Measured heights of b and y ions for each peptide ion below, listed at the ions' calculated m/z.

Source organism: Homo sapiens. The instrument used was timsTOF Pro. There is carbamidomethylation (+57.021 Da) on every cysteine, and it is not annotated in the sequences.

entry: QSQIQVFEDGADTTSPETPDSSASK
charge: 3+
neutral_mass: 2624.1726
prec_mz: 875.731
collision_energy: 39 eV
mz: [457.241, 509.738, 553.254, 585.299, 654.302, 684.367, 691.326, 792.373, 1018.469, 1105.501, 1141.519, 1206.548]
intensity: [47, 67, 52, 48, 42, 38, 57, 46, 100, 5, 26, 35]
label: ["b4", "y10++", "y11++", "b5", "y13++", "b6", "y7", "y8", "y10", "y11", "y22++", "y12"]

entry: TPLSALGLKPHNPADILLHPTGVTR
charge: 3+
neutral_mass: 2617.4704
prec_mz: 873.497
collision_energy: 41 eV
mz: [384.212, 399.224, 432.257, 440.754, 470.261, 553.838, 558.332, 583.345, 615.354, 630.357, 640.366, 695.396, 699.399, 753.451, 767.416, 820.947, 869.473, 869.996, 880.500, 990.063, 993.584, 995.068, 1094.118, 1106.668, 1110.634, 1115.657, 1210.692, 1221.695, 1389.785]
intensity: [79, 86, 27, 14, 65, 66, 75, 22, 84, 50, 62, 58, 100, 60, 61, 86, 52, 52, 56, 88, 49, 95, 35, 41, 74, 53, 27, 53, 46]
label: ["y7++", "b4", "y4", "y8++", "b5", "y10++", "b11++", "b6", "b12++", "y6", "b7", "y13++", "b14++", "b8", "y7", "y15++", "y16++", "b17++", "y8", "y18++", "y9", "b19++", "b21++", "y10", "y21++", "b11", "y23++", "y11", "y13"]

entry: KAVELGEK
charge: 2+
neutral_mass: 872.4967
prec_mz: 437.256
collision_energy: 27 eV
mz: [333.177, 428.250, 446.261, 541.334, 575.304, 674.372, 727.398, 745.409]
intensity: [43, 34, 54, 39, 46, 45, 42, 100]
label: ["y3", "b4", "y4", "b5", "y5", "y6", "b7", "y7"]